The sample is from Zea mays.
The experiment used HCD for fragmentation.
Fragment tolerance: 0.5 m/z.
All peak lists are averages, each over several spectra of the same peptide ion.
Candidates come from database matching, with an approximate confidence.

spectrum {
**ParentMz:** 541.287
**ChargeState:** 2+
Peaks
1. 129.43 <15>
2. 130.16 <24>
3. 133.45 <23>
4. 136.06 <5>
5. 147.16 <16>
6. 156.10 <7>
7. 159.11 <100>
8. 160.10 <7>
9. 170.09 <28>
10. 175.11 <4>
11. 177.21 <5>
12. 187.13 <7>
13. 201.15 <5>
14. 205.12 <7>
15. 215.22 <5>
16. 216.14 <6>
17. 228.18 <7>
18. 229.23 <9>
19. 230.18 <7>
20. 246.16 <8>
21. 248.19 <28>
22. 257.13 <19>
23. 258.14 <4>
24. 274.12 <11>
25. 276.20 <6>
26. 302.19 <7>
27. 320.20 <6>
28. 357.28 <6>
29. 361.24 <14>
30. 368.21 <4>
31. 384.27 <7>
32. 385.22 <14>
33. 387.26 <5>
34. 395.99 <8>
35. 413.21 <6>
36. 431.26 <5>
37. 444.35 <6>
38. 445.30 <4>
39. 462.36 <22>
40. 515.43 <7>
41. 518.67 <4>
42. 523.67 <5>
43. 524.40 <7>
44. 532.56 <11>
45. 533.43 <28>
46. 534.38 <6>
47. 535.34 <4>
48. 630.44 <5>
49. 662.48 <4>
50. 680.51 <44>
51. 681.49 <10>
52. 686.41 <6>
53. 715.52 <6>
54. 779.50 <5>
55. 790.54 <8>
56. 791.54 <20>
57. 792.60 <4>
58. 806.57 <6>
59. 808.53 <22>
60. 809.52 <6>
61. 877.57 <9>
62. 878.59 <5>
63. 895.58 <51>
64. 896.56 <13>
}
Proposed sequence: WSQFATLTK
Posterior probability: 99%
Competing matches: none close
Modified residues: none
Theoretical neutral mass: 1080.5604 Da
Fragment annotation:
130.16 y1-NH3
147.16 y1
246.16 a2
248.19 y2
257.13 b2-NH3
274.12 b2
361.24 y3
384.27 b3-H2O
385.22 b3-NH3
395.99 y7-H2O++
444.35 y4-H2O
462.36 y4
515.43 y5-H2O
532.56 prec-H2O++
533.43 y5
534.38 y5 13C
662.48 y6-H2O
680.51 y6
681.49 y6 13C
790.54 y7-H2O
791.54 y7-NH3
792.60 y7-NH3 13C
808.53 y7
809.52 y7 13C
877.57 y8-H2O
895.58 y8
896.56 y8 13C